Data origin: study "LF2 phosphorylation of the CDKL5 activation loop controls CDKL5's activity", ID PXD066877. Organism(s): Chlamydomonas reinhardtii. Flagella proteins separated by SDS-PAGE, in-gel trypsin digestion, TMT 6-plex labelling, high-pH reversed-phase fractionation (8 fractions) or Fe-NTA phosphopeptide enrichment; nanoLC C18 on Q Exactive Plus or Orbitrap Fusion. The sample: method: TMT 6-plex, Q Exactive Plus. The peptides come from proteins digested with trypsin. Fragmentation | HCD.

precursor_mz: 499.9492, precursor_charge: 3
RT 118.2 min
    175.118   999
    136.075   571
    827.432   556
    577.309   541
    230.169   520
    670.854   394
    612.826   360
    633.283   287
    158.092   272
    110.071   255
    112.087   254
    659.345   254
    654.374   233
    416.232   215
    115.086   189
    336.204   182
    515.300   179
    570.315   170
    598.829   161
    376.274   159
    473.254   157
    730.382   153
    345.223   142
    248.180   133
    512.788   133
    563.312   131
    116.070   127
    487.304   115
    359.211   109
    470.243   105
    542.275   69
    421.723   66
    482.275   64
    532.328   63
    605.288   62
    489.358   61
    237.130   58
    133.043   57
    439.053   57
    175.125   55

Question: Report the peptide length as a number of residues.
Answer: 12 amino acid residues.

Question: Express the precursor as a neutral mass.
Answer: Computed: 1496.826 Da. Method: (m/z − 1.00728) × 3.

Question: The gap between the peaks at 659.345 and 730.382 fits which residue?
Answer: The difference is 71.037, which corresponds to alanine (A), residue mass 71.037.

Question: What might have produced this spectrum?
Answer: (+229.16)-EGVRPAGQEAVR (prob. 99%)

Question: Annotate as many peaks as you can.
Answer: imm R-NH3 at 112.09, y1-NH3 at 158.09, y1 at 175.12, cleaved tag at 230.17, b4(2+) at 336.20, y3 at 345.22, b1 at 359.21, b2 at 416.23, a3 at 487.30, b8(2+) at 512.79, b3 at 515.30, y11(2+) at 570.32, b9(2+) at 577.31, b10(2+) at 612.83, b4-NH3 at 654.37, y6 at 659.35, y7 at 730.38, y8 at 827.43

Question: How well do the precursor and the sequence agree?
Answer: By calculation the m/z is 499.9494, which means an error of -0.3 ppm.

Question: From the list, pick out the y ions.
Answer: y1, y3, y6, y7, y8 and y11.